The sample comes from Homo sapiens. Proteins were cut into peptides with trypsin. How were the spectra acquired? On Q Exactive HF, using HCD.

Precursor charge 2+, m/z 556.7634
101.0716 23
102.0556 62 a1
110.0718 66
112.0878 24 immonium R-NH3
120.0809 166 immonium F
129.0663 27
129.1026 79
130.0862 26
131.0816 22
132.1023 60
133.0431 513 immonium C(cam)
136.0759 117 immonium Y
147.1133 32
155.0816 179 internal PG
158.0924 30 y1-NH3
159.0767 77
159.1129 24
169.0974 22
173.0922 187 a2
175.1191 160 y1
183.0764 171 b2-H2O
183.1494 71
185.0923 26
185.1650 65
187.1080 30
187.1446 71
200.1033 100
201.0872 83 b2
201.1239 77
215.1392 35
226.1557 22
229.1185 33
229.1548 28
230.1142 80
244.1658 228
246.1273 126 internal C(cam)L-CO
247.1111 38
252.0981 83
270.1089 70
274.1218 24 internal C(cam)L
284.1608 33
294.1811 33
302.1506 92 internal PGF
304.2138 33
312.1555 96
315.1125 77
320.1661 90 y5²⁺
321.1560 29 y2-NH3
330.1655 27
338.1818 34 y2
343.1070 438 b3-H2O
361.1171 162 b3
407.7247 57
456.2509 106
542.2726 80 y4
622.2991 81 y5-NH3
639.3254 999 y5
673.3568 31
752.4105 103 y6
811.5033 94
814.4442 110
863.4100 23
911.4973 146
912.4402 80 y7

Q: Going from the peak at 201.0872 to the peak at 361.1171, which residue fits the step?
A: The two peaks differ by 160.0299; this matches cysteine (C) with carbamidomethylation, residue mass 160.0306.

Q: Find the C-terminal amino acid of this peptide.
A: Arginine, R.

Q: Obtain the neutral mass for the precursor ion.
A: Neutral mass: 1111.512 Da; formula: (m/z − 1.00728) × 2.

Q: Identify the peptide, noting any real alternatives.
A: {"EAC(cam)LPGFYR": "99%"}

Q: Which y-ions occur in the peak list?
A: y1, y2, y4, y5, y6 and y7.

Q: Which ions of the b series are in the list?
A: b2 and b3.

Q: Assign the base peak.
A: mz=639.3254; ion=y5; description=the last 5 residues (PGFYR), charge 1+

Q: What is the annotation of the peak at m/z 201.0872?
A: The m/z 201.0872 peak is b2, meaning the first 2 residues (EA), charge 1+.